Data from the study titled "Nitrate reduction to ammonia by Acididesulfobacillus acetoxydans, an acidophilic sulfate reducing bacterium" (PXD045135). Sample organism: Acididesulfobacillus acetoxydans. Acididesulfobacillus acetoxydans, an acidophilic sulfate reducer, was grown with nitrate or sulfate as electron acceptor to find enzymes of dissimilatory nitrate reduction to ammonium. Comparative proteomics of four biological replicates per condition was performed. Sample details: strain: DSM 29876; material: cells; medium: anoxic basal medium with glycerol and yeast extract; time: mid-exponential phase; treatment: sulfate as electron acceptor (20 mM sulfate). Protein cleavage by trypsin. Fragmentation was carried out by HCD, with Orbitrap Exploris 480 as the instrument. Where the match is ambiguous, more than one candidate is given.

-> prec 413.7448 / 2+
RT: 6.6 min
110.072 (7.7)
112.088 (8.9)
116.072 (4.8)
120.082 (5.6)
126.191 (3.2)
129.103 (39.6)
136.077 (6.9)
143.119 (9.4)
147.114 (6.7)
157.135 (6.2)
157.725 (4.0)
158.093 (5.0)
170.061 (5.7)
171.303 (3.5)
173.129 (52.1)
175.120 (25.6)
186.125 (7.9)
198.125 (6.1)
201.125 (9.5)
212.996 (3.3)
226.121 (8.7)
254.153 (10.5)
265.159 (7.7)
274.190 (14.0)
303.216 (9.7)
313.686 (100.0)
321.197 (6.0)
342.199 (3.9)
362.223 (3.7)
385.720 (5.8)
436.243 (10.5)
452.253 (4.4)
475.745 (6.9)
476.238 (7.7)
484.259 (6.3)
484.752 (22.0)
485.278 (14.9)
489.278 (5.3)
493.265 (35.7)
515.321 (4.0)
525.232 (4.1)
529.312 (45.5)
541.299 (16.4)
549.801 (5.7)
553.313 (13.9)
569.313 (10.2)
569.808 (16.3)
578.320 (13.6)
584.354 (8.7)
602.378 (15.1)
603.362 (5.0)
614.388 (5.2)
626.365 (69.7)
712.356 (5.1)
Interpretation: SLPPEKR
Confidence: 75%
Competing matches: none
Labelled peaks: y(1) 175.120 | y(2) 303.216 | y(4) 529.312 | y(4)(2+) 265.159 | y(5) 626.365 | y(5)(2+) 313.686 | b(2) 201.125 | y(1)-NH3 158.093 | a(2) 173.129 | internal PPEK 452.253 | immonium R-NH3 112.088